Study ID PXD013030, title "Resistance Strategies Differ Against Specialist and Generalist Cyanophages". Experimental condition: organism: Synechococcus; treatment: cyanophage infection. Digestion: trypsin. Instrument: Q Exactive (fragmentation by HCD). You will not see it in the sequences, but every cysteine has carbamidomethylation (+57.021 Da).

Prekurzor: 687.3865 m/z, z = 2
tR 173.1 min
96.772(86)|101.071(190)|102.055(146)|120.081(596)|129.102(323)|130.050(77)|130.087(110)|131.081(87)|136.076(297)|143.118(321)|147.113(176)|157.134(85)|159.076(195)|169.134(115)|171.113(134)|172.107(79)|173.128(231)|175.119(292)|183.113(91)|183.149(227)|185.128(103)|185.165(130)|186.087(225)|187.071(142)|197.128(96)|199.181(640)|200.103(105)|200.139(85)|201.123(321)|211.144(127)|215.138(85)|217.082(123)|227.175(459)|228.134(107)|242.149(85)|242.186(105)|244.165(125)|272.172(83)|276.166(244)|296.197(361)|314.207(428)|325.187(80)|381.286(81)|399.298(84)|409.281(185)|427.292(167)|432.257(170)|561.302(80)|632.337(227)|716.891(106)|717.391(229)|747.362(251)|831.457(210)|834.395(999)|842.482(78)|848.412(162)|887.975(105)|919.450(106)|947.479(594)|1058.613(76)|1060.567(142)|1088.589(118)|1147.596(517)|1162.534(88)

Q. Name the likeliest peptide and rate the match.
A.
1. LLSLLSDAEGVTR (0.99)

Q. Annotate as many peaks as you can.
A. {"imm E": 102.06, "int DA-CO": 159.08, "int LS-CO": 173.13, "y1": 175.12, "int LS-H2O": 183.11, "int DA": 187.07, "a2": 199.18, "int LS": 201.12, "b2": 227.18, "y2": 276.17, "b3-H2O": 296.20, "b3": 314.21, "a4": 399.30, "b4-H2O": 409.28, "b4": 427.29, "y4": 432.26, "y5": 561.30, "y6": 632.34, "y7": 747.36, "y8": 834.40, "y9": 947.48, "y10": 1060.57, "y11": 1147.60}

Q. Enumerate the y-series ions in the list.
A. y1, y2, y4, y5, y6, y7, y8, y9, y10 and y11.

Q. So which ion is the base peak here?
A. The m/z 834.395 peak is y8, meaning the last 8 residues (SDAEGVTR), charge 1+.